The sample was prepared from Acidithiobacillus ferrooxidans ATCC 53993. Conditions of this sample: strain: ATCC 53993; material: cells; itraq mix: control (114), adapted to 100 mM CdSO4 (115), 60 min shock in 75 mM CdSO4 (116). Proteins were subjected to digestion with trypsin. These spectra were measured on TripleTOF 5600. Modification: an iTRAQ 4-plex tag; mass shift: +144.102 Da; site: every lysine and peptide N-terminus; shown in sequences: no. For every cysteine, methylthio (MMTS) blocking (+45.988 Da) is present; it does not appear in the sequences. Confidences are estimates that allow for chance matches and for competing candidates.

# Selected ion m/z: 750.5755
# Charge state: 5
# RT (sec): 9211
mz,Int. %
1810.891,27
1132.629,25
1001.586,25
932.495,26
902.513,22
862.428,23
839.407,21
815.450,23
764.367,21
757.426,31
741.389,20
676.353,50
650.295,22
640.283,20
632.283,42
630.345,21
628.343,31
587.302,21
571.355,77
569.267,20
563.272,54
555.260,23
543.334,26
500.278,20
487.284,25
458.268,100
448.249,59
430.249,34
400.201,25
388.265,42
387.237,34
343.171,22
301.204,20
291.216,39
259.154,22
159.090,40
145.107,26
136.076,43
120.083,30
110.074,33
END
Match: IEALWGSVDIGVHGAAFAPKEELSGSYLDATTR
Probability correct: 60%
Next best: none found
Measured neutral mass: 3747.841 Da
Fragment ions: b3 = 458.27, b4 = 571.36, y4 = 448.25, y5 = 563.27, y6 = 676.35, imm Y = 136.08, imm W = 159.09, b2 = 387.24, b5 = 757.43, y15 = 1810.89, cleaved tag = 145.11, y7 = 839.41